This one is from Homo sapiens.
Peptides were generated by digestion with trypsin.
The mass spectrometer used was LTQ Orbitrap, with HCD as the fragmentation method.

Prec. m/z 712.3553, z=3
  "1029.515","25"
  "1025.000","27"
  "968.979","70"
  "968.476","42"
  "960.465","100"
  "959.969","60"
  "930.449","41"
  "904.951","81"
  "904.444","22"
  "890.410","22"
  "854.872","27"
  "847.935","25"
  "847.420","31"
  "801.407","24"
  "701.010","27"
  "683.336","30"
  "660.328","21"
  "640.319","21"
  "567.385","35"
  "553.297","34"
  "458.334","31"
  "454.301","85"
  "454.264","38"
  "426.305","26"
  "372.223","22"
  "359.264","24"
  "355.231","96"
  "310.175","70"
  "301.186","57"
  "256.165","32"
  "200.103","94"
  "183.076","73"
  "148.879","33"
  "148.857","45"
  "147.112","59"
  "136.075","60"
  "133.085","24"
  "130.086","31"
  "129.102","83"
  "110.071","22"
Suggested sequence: AQQNNVE(cam)HKVETFSGVYK - unlikely, 35% or AQQNNVEH(cam)KVETFSGVYK - unlikely, 25% or AQQNNVEHK(cam)VETFSGVYK - unlikely, 15% or anything else - unlikely, 25%
Measured neutral mass: 2134.044 Da
Matched peaks (first sequence):
  "1029.515","25" y9
  "1025.000","27" ?
  "968.979","70" y16^2+ M+1
  "968.476","42" y16^2+
  "960.465","100" y16-17^2+ M+1
  "959.969","60" y16-17^2+
  "930.449","41" y8
  "904.951","81" ?
  "904.444","22" y15^2+
  "890.410","22" ?
  "854.872","27" ?
  "847.935","25" ?
  "847.420","31" y14^2+
  "801.407","24" y7
  "701.010","27" ?
  "683.336","30" y6-17
  "660.328","21" ?
  "640.319","21" ?
  "567.385","35" ?
  "553.297","34" y5
  "458.334","31" ?
  "454.301","85" ?
  "454.264","38" ?
  "426.305","26" ?
  "372.223","22" ?
  "359.264","24" ?
  "355.231","96" ?
  "310.175","70" y2
  "301.186","57" ?
  "256.165","32" ?
  "200.103","94" b2
  "183.076","73" b2-17
  "148.879","33" ?
  "148.857","45" ?
  "147.112","59" y1
  "136.075","60" immonium Y
  "133.085","24" ?
  "130.086","31" y1-17
  "129.102","83" y1-18
  "110.071","22" immonium H